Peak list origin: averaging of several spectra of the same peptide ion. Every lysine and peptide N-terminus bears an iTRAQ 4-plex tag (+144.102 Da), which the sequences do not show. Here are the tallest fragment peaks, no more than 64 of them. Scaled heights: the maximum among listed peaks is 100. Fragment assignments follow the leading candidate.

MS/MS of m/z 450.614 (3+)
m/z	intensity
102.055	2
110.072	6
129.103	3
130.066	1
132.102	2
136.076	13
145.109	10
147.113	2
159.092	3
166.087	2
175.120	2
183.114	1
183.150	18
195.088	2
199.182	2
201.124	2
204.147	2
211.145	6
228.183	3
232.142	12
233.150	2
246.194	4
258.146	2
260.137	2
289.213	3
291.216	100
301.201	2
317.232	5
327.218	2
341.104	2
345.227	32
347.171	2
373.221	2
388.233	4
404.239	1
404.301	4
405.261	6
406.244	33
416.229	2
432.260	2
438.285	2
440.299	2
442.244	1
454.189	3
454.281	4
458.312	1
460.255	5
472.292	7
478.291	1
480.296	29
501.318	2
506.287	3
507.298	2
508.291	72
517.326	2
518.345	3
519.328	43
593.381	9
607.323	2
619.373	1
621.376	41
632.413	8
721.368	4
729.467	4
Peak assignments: {"Imm-Y": 136.076, "tag ion": 145.109, "int. LP-CO": 183.150, "a(1)": 204.147, "int. LP": 211.145, "b(1)": 232.142, "b(1) isotope": 233.150, "y(1)": 291.216, "a(2)": 317.232, "b(2)-H2O": 327.218, "b(2)": 345.227, "y(2)-H2O": 388.233, "y(2)": 406.244, "a(3)": 480.296, "y(3)-H2O": 501.318, "b(3)": 508.291, "y(3)": 519.328, "a(4)": 593.381, "b(4)": 621.376, "y(4)": 632.413, "y(5)": 729.467}
Best candidate: SLYLPILDK, probability 99%
Modifications: only the fixed ones
Intensity explained: 80%
Bond coverage: 8 of 8
Residues the ladder does not order: none

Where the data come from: The biological material was derived from Plasmodium falciparum. Frag. method: HCD.